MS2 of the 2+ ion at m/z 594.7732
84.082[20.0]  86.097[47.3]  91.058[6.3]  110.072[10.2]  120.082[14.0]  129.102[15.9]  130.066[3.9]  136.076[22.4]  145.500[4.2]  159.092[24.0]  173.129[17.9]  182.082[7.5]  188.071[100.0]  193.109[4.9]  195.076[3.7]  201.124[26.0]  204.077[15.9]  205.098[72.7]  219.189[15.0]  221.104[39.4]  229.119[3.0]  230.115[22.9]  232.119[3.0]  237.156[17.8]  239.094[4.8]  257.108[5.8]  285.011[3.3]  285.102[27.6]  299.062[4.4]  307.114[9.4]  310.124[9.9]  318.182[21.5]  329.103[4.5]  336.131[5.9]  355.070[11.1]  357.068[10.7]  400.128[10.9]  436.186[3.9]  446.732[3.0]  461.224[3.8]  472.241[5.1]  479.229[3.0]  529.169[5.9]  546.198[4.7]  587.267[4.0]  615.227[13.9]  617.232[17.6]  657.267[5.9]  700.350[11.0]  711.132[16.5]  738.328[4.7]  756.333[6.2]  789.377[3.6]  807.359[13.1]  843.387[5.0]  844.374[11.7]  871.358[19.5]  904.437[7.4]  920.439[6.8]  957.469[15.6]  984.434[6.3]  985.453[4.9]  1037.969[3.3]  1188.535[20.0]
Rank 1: M(+15.99)HDEKVDLW
Match confidence: 99%
Chemical formula: C52H77N13O17S; Monoisotopic mass: 1187.5281 Da; Mass error: +3.1 ppm; Matched intensity: 44%; Protein's organism: Homo sapiens; Precursor neutral mass: 1187.532 Da; Order taken from the database: M1-H2
Assigned peaks: 205.098 y1, 86.097 imm. L/I, 221.104 b2-CH4SO, 285.102 b2, 159.092 imm. W, 318.182 y2, 84.082 imm. K-NH3, 1188.535 precursor, 871.358 b7, 807.359 b7-CH4SO, 400.128 b3, 110.072 imm. H, 904.437 y7, 984.434 b8, 756.333 b6, 336.131 b3-CH4SO, 529.169 b4, 657.267 b5, 257.108 a2, 472.241 int(DEKV), 738.328 b6-H2O, 436.186 b7++

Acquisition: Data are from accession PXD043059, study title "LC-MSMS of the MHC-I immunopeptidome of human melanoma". Taxon: Homo sapiens. The sample: extract: MHC class I immunoprecipitated peptides. The analysis was done without digesting the sample with a protease. The experiment used orbitrap as its mass spectrometer.